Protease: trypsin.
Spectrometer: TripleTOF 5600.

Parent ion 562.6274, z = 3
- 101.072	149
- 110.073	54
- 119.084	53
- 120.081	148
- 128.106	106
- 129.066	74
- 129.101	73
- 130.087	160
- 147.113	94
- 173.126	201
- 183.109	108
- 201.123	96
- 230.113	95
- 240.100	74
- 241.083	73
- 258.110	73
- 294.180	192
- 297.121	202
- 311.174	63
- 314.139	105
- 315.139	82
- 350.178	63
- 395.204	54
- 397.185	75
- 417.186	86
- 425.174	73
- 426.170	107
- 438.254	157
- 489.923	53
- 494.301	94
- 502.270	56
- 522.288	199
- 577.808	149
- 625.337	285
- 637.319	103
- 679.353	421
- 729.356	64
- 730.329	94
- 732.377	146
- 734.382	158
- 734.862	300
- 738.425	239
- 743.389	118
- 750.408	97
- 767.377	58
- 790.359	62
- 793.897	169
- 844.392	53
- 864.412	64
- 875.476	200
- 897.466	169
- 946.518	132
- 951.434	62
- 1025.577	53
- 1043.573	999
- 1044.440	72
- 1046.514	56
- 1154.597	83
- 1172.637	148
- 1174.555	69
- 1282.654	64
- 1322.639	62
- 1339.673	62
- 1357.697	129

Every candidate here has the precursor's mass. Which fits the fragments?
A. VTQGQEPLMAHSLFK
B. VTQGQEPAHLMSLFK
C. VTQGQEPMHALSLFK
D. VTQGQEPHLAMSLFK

B. Matched b and y ions by option: 11 for A, 14 for B, 11 for C and 12 for D.

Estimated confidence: 0.99
Fragment assignments:
mz,ion
147.113,y1
294.180,y2
494.301,y4
625.337,y5
738.425,y6
875.476,y7
946.518,y8
1043.573,y9
522.288,y9^2
1357.697,y12
679.353,y12^2
743.389,y13^2
793.897,y14^2
201.123,b2
129.101,y1-18
130.087,y1-17
1025.577,y9-18
1154.597,y10-18
577.808,y10-18^2
1282.654,y11-18
1339.673,y12-18
734.382,y13-18^2
734.862,y13-17^2
183.109,b2-18
311.174,b3-18
1174.555,b11-18
173.126,a2
230.113,int. TQ
240.100,int. QE-18
258.110,int. QE
101.072,imm Q
110.073,imm H
120.081,imm F